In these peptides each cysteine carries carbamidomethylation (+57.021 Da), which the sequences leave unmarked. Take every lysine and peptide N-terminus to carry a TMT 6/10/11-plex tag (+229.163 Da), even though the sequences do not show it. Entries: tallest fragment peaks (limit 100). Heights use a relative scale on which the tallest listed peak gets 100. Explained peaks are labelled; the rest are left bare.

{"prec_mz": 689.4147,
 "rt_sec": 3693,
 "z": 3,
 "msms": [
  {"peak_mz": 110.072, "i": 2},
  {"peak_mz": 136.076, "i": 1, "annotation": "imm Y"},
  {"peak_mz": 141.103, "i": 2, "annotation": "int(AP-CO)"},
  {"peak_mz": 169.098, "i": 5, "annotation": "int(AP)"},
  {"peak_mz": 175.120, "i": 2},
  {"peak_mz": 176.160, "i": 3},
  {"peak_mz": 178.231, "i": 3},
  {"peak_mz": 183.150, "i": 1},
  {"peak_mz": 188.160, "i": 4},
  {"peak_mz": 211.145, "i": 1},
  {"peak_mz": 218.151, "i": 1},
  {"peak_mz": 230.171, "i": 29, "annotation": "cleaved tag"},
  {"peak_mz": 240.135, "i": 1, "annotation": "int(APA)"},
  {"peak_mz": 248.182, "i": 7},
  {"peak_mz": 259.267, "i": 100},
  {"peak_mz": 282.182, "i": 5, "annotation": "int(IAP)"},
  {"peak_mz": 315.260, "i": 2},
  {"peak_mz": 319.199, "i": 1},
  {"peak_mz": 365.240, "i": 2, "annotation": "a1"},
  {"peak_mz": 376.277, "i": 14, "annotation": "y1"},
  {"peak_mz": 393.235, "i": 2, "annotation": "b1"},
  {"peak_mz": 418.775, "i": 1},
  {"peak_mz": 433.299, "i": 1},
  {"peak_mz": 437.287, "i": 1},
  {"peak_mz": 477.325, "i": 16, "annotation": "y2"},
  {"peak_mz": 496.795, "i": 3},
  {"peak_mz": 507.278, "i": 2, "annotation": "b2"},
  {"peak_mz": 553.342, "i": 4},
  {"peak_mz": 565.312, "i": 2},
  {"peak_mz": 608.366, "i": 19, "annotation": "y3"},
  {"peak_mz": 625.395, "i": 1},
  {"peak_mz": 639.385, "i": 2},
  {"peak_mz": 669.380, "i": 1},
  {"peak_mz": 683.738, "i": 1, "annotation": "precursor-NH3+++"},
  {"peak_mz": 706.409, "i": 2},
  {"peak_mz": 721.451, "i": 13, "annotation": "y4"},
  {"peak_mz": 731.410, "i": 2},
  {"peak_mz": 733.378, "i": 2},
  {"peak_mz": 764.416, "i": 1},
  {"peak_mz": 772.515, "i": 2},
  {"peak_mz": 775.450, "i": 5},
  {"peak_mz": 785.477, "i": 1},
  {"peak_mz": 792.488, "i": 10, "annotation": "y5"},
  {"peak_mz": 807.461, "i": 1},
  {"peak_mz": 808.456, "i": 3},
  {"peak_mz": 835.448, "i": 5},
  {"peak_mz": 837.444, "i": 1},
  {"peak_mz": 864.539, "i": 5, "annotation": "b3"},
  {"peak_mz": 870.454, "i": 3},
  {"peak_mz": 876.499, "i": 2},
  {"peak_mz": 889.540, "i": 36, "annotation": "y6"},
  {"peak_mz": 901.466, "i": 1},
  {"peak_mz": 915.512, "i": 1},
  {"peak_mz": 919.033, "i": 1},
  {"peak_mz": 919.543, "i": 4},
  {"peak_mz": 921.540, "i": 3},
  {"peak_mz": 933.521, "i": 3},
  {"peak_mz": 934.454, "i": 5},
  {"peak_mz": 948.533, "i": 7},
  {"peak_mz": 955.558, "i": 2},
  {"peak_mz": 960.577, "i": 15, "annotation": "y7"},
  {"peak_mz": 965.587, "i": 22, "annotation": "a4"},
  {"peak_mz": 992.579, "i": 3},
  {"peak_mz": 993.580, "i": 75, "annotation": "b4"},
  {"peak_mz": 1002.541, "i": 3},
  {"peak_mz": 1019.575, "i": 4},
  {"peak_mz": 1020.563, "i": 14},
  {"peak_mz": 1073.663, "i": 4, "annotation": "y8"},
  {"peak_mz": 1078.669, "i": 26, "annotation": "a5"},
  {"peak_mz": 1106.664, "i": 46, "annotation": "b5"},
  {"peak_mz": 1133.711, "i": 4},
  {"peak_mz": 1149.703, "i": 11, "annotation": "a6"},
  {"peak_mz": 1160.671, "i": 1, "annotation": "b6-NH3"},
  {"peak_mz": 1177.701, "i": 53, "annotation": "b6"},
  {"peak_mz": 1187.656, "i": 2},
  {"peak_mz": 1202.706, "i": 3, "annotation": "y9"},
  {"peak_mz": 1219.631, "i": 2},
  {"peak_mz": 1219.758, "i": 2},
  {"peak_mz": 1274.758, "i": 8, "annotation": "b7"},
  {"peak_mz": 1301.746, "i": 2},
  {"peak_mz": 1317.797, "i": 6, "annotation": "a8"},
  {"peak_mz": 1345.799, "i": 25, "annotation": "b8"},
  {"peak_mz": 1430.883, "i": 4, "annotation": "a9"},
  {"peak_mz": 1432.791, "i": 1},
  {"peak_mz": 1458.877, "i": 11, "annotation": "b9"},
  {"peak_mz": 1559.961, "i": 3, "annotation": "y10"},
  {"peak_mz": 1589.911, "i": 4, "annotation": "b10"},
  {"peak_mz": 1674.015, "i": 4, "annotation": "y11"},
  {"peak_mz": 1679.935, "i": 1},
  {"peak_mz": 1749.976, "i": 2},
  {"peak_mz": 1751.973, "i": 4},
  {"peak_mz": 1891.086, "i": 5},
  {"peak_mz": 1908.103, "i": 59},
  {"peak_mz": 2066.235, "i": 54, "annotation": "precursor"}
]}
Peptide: YNKEIAPALMTK
ID confidence: 99%
Lower-ranked matches: n/a
Modifications: only the fixed ones; Monoisotopic mass: 2065.2214 Da; Mass error: +0.4 ppm; Intensity explained: 63%; Backbone bonds with an ion: 11 of 11; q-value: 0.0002; Species: Bacillus subtilis; Precursor neutral mass: 2065.222 Da; Order not fixed by the main ion series: none

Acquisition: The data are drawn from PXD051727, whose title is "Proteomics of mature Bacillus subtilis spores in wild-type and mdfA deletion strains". Biological source: Bacillus subtilis PY79. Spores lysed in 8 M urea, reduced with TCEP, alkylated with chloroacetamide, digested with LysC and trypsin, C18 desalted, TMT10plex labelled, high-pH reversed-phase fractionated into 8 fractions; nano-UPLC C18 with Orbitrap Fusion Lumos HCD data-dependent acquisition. The sample: strain: PY79; material: mature spores; extract: high pH reversed-phase peptide fraction; fraction: 7. Cleavage enzyme: trypsin.